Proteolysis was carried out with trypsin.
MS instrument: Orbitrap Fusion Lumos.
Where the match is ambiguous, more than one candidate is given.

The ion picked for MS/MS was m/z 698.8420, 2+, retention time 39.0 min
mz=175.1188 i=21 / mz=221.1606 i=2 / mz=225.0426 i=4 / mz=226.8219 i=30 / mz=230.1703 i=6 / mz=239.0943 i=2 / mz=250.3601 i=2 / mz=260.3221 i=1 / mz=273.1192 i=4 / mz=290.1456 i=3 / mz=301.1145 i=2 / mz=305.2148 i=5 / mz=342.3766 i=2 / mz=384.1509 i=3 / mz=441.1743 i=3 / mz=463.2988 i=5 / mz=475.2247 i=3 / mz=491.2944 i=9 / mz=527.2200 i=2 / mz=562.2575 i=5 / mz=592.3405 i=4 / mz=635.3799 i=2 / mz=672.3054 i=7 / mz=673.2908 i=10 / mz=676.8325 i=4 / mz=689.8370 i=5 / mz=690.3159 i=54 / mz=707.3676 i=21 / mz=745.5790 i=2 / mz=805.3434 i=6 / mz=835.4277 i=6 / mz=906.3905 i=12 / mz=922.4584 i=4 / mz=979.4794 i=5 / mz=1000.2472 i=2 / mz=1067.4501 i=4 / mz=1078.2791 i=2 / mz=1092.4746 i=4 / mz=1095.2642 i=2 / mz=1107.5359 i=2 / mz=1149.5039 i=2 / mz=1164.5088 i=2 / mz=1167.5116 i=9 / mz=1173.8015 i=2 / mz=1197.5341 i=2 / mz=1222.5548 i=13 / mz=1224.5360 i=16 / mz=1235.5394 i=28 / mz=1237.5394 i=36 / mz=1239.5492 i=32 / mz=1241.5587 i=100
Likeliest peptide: [+304.2071]-WTDQSGQDR
Est. probability: 99%
Next best: nothing close
Mods: a TMTpro tag on the N-terminus; Chemical formula: C52[13C]7H90N16[15N]2O21; Calculated monoisotopic mass: 1395.6703 Da; Precursor error: -0.6 ppm; Explained intensity: 40%; Cleavages seen: 8 of 8; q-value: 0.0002; Observed mass: 1395.669 Da; Order not fixed by the main ion series: none
What each peak is: 690.3159: y6+, 175.1188: y1+, 707.3676: b3+, 1222.5548: b8+, 906.3905: y8+, 673.2908: y6-NH3+, 491.2944: b1+, 672.3054: y6-H2O+, 805.3434: y7+, 835.4277: b4+, 463.2988: a1+, 979.4794: b6+, 305.2148: whole tag, 562.2575: y5+, 689.8370: precursor-H2O++, 273.1192: y2-NH3+, 922.4584: b5+, 592.3405: b2+, 475.2247: y4+, 290.1456: y2+, 1107.5359: b7+, 301.1145: int GQD